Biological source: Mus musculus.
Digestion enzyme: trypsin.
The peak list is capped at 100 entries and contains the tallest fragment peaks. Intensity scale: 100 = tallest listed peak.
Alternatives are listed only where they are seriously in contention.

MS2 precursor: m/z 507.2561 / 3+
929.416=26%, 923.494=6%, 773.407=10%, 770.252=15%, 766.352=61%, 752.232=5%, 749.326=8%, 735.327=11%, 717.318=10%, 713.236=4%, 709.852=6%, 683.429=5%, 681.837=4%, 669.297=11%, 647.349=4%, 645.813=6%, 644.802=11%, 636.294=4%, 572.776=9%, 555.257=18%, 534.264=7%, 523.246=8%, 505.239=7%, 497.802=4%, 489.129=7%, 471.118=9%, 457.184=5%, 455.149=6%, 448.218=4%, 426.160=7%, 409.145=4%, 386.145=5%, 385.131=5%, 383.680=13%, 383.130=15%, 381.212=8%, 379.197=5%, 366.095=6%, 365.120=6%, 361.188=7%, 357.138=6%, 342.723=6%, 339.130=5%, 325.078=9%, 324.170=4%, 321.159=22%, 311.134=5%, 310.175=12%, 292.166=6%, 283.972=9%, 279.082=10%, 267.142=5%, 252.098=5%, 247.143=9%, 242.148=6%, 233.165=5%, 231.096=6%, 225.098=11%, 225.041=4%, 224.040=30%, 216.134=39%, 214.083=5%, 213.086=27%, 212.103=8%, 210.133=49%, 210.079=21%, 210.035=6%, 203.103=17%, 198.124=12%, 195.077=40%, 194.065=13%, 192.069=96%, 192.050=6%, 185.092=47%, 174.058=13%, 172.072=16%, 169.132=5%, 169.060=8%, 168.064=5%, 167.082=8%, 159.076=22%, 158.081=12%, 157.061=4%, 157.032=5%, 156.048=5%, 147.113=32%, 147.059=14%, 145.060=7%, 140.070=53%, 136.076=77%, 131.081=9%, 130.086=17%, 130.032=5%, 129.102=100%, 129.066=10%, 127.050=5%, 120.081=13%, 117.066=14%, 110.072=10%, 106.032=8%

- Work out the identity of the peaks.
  {"147.113": "y1", "321.159": "y2", "534.264": "y4", "647.349": "y5", "923.494": "y7", "645.813": "y10++", "709.852": "y12++", "159.076": "b2", "129.102": "y1-H2O", "130.086": "y1-NH3", "212.103": "b3-H2O", "131.081": "a2", "110.072": "Imm-H", "136.076": "Imm-Y"}

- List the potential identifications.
  TGATEHYLINVC(pam)K
Confidence: 99%
Another precursor seems to contribute: ETGSSKYPNC(pam)AYK, charge 3, m/z 506.90; its peaks: b2 231.096, y2 310.175, y3 381.212, y4 555.257, y5 669.297, y6 766.352, y7 929.416